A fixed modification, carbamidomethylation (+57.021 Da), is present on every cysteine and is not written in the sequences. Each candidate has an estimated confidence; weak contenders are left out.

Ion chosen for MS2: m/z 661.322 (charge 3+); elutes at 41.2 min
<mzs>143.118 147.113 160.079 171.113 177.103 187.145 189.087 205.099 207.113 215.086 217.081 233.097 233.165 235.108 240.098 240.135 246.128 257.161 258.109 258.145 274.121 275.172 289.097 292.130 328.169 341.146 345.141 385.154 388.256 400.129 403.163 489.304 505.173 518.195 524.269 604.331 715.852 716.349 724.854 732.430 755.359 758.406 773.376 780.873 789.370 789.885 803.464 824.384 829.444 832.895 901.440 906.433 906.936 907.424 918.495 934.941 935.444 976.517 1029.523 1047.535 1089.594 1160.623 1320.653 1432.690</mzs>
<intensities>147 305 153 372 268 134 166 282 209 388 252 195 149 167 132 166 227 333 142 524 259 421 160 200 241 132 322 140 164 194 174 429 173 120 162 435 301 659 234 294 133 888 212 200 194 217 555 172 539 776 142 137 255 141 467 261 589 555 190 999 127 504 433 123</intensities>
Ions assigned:
ion	m/z
y1+	147.11
y2+	275.17
y3+	388.26
y4+	489.30
y5+	604.33
y6+	732.43
y7+	803.46
y8+	918.50
y9+	1047.54
y9++	524.27
y10+	1160.62
y11+	1320.65
y12++	724.85
y13++	789.37
y14++	832.90
y15++	906.43
y16++	934.94
b2+	171.11
y2-H2O+	257.16
y2-NH3+	258.15
y9-H2O+	1029.52
y12-H2O++	715.85
y12-NH3++	716.35
y13-NH3++	780.87
y14-NH3++	824.38
a2+	143.12
internal GF-CO	177.10
internal SE-CO	189.09
internal GF	205.10
internal FS-CO	207.11
internal SE	217.08
internal FS	235.11
internal EQ-H2O	240.10
internal CI-CO	246.13
internal EQ	258.11
internal CI	274.12
internal QC	289.10
internal GFS	292.13
internal SEQ	345.14
internal CIE-H2O	385.15
internal CIE	403.16
internal SEQC	505.17
internal CIED	518.20
y15++ M+1	906.94
ID: LGFSEQCIEDAKDTIQK, very strong, 99%
Formula: C84H136N22O31S; Explained intensity: 71%; Backbone bonds with an ion: 16 of 16; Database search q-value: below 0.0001; Measured neutral mass: 1980.944 Da

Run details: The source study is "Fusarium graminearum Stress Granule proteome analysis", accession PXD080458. The sample was obtained from Fusarium graminearum. Experimental condition: extract: stress granule-enriched fraction. The sample was digested using trypsin. The measurements were made on Q Exactive.